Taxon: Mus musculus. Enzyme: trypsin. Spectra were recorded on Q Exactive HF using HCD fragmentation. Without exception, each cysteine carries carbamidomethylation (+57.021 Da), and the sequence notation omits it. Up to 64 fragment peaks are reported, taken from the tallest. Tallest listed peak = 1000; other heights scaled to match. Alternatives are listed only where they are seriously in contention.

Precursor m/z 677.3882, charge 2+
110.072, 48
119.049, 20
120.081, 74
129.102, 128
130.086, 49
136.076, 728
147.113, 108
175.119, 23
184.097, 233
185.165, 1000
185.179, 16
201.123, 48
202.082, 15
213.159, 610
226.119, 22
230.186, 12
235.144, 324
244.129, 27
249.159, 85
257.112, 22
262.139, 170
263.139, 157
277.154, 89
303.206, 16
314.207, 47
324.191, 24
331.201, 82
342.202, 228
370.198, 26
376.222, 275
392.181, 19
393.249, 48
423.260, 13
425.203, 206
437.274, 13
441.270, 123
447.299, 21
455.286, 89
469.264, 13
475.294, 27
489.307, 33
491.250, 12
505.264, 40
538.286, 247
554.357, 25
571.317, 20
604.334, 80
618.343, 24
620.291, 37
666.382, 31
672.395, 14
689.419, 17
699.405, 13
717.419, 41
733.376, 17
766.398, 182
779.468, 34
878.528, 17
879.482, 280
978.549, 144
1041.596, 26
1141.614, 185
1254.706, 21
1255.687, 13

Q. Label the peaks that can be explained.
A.
  129.10 y1-H2O
  130.09 y1-NH3
  136.08 imm Y
  147.11 y1
  185.17 a2
  213.16 b2
  235.14 internal YV-CO
  244.13 y2-H2O
  249.16 internal LY-CO
  262.14 y2
  263.14 internal YV
  277.15 internal LY
  314.21 internal LK[+100.0160]-CO
  342.20 internal LK[+100.0160]
  376.22 b3
  392.18 internal LYD
  425.20 y3
  441.27 internal VLK[+100.0160]
  447.30 a4
  455.29 internal LK[+100.0160]L
  475.29 b4
  489.31 internal LYVL
  505.26 internal K[+100.0160]LY
  538.29 y4
  554.36 internal VLK[+100.0160]L
  604.33 b9 2+
  620.29 internal K[+100.0160]LYD
  766.40 y5
  879.48 y6
  978.55 y7
  1141.61 y8
  1254.71 y9

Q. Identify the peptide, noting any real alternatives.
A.
  VLYVLK[+100.0160]LYDK 99%

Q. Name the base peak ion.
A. m/z 185.165, ion a2, the first 2 residues (VL), charge 1+, minus CO.

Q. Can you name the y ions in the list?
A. y1, y2, y3, y4, y5, y6, y7, y8 and y9.

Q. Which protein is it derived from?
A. Acyl carrier protein, mitochondrial (Ndufab1, Q9CR21), residues 83 to 92.